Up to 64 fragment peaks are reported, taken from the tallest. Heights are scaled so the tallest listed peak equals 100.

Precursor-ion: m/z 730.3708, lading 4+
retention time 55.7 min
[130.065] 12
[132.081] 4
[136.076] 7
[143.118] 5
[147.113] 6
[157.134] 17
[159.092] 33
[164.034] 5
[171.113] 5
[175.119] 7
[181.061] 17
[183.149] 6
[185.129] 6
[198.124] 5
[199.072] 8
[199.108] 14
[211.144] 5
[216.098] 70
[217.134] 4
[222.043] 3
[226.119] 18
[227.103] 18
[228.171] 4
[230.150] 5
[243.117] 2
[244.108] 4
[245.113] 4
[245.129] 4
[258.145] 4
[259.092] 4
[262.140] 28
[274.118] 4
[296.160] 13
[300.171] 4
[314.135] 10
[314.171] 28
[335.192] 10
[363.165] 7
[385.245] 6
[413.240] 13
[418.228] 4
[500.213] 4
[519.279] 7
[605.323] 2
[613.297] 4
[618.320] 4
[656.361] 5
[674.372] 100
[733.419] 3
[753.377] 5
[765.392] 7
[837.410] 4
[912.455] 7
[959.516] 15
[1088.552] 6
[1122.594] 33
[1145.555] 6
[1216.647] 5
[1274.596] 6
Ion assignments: 147.113 -> y1+ | 159.092 -> y3-H2O++ | 199.072 -> b2-NH3+ | 216.098 -> b2+ | 230.150 -> y2-H2O+ | 314.135 -> internal-PES | 335.192 -> y3+ | 363.165 -> b3+ | 500.213 -> internal-PESW | 605.323 -> y6+ | 613.297 -> internal-PESWL | 656.361 -> y12-H2O++ | 733.419 -> y7+ | 959.516 -> y9+ | 1088.552 -> y10+ | 1216.647 -> y11+
Call: SQFPESWLWGIEELKEPEKNGVSTK
How sure: 90%
Modified residues: none | Chemical formula: C133H200N32O42 | Theoretical neutral mass: 2917.4498 Da | Mass error: +1.5 ppm | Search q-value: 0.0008 | Species: Equus caballus | Precursor neutral mass: 2917.454 Da | Order taken from the database: S1-Q2, P4-L14, P17-E18, N20-V22, S23-T24

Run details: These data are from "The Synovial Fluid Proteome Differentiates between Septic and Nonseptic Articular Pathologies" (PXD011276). Source species: Equus caballus. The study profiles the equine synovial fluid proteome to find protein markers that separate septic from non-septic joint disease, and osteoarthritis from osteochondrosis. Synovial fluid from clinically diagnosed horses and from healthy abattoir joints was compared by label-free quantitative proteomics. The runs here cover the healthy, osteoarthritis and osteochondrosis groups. enzyme=trypsin. Measurements were performed with Q Exactive as the instrument.